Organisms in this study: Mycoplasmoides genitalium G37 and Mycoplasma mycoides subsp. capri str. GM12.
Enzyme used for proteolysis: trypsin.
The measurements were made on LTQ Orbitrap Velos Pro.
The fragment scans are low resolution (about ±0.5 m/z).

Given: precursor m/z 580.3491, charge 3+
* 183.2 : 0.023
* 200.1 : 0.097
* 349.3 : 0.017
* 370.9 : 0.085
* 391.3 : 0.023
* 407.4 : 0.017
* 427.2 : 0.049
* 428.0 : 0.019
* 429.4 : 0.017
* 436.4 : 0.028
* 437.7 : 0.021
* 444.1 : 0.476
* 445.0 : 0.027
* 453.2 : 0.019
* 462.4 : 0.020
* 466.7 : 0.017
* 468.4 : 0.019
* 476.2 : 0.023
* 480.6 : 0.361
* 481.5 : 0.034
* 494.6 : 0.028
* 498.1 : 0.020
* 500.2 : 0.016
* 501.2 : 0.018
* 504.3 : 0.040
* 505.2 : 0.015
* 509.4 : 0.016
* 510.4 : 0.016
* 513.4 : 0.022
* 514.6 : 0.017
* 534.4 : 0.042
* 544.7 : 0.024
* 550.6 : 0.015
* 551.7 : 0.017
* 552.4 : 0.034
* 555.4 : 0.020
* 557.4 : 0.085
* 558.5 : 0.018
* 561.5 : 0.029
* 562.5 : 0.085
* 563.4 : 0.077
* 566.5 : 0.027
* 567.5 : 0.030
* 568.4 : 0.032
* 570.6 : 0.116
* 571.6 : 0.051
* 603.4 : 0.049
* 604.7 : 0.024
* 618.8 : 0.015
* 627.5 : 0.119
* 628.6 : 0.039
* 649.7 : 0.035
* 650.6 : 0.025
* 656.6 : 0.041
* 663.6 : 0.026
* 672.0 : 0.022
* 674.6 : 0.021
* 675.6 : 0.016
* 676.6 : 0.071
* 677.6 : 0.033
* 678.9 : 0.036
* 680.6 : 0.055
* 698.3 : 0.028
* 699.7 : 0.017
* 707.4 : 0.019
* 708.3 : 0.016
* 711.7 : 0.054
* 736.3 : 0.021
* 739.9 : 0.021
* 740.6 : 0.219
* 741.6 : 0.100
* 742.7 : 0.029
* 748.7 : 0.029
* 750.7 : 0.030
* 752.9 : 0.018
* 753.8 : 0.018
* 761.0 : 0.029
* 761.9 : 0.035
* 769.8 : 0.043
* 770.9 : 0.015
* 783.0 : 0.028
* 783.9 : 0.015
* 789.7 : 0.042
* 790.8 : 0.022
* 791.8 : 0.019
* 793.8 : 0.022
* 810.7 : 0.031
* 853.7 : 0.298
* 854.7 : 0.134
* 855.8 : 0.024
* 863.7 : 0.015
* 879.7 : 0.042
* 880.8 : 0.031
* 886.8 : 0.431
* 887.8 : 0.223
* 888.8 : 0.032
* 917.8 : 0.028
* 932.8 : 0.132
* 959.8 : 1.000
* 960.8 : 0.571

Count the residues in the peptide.
Its length is 14 residues.

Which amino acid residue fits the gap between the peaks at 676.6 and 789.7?
Delta = 113.1; match: leucine or isoleucine (L/I) (residue mass 113.1).

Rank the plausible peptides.
RLDQNLIPIYIRPK (prob. 0.98)

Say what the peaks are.
- y5, 676.6
- y6, 789.7
- y7, 886.8
- y7^2, 444.1
- b5, 627.5
- b6, 740.6
- b6^2, 370.9
- b7, 853.7
- b8-H2O, 932.8
- b5 iso1, 628.6
- y5 iso1, 677.6
- b6 iso1, 741.6
- y6 iso1, 790.8
- b7 iso1, 854.7
- y7 iso1, 887.8